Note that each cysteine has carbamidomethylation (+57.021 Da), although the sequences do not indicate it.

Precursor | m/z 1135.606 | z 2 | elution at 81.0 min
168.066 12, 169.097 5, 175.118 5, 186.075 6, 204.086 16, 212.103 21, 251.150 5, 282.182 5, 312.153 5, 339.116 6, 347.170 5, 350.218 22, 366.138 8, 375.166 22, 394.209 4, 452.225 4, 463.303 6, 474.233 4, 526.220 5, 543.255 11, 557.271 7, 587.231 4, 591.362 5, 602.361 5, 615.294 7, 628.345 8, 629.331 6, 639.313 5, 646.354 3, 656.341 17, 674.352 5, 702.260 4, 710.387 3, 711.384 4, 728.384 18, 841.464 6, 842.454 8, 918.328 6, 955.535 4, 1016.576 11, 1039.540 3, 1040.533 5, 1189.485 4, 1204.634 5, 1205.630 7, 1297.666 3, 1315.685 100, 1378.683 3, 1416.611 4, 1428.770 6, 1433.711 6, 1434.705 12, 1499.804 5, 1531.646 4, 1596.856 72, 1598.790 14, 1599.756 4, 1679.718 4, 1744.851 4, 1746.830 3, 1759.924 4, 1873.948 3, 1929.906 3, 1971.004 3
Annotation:
m/z 175.118: y1 +R
m/z 602.361: y5
m/z 1016.576: y9
m/z 1315.685: y12 +PSD
m/z 1428.770: y13 +I
m/z 1499.804: y14 +A
m/z 1596.856: y15 +P
m/z 1759.924: y16 +Y
m/z 1873.948: y17 +N
m/z 1971.004: y18 +P
m/z 674.352: b6
m/z 955.535: b9 +PAI
m/z 1297.666: y12-18
m/z 169.097: b2-18
m/z 282.182: b3-18
m/z 656.341: b6-18
m/z 646.354: a6
m/z 212.103: internal PN
m/z 375.166: internal PNY
m/z 543.255: internal PNYPA
First choice: VSLPNYPAIPSDATLEVQSLR
Chance of being right: 99%
Bond coverage: 10 of 20
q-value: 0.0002
From protein: Aggrecan core protein (ACAN, P16112)
Protein positions: 104-124
Protein's organism: Homo sapiens
Precursor neutral mass: 2269.197 Da
Residues the ladder does not order: V1-L3, P10-D12, A13-E16, V17-L20

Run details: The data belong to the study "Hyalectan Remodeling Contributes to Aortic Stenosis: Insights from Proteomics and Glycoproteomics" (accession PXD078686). Taxonomy: Homo sapiens. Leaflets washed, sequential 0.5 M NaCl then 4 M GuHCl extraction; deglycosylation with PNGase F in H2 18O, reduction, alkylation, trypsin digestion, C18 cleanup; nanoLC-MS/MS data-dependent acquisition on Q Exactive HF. Sample conditions: material: aortic valve leaflet; extract: 4 M guanidine hydrochloride extract (core matrisome), deglycosylated. For digestion, trypsin was used. Instrument used: Q Exactive HF. Fragmentation used: HCD.